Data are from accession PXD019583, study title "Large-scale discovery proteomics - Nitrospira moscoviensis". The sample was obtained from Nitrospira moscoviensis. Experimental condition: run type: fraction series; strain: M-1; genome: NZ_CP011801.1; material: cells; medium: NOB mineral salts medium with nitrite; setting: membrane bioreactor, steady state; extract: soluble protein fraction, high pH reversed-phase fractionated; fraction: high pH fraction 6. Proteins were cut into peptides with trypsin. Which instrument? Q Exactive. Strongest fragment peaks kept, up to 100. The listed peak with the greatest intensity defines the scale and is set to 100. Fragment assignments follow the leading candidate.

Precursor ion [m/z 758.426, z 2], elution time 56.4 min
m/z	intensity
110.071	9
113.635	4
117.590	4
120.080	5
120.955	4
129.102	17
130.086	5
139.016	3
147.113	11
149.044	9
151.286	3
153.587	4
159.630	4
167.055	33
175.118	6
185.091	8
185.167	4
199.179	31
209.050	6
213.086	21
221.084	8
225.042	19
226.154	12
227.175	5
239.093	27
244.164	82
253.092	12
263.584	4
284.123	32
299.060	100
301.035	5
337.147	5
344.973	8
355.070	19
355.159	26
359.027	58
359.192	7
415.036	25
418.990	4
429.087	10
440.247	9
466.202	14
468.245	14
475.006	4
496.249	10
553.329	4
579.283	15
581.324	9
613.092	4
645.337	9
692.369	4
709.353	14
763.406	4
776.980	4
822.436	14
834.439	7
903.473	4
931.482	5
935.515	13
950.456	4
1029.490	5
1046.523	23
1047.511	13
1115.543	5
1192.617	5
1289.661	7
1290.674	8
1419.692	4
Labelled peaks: y1 +K = 147.11; y2 +P = 244.16; y3 +D = 359.19; y4 +H = 496.25; y6 +NV = 709.35; y7 +L = 822.44; y8 +L = 935.52; y11 +DAA = 1192.62; y12 +P = 1289.66; y12^2 = 645.34; b2 +IL = 227.18; b6 = 581.32; y1-18 = 129.10; y1-17 = 130.09; y2-18 = 226.15; a2 = 199.18; a6 = 553.33; int. PDA = 284.12; int. PDAA = 355.16; int. NVHD = 466.20; imm(H) = 110.07; y12 iso1 = 1290.67
Possible peptides:
* ILPDAALLNVHDPK	very high
Elemental formula: C69H114N18O20 | Theoretical neutral mass: 1514.8457 Da | Bond coverage: 9 of 13 | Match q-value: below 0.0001 | Protein's organism: Nitrospira moscoviensis